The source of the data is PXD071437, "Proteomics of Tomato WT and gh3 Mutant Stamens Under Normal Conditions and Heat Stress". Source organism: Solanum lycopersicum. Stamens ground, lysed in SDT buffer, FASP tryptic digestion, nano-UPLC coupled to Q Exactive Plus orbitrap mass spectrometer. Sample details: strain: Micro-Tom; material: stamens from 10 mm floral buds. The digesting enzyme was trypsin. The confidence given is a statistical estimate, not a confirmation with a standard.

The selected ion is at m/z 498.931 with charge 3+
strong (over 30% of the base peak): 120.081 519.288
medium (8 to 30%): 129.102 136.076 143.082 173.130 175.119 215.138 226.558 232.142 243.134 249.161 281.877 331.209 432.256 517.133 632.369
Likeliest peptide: IESTVGEFLSTVGR (confident)
Chemical formula: C65H107N17O23 | Explained intensity: 75% | Cleavages seen: 7 of 13 | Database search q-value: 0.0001 | Organism: Solanum lycopersicum
Matched peaks: [(120.08, "immonium F"), (519.29, "y_5"), (243.13, "b_2"), (432.26, "y_4"), (632.37, "y_6"), (175.12, "y_1"), (232.14, "y_2"), (215.14, "a_2"), (331.21, "y_3")]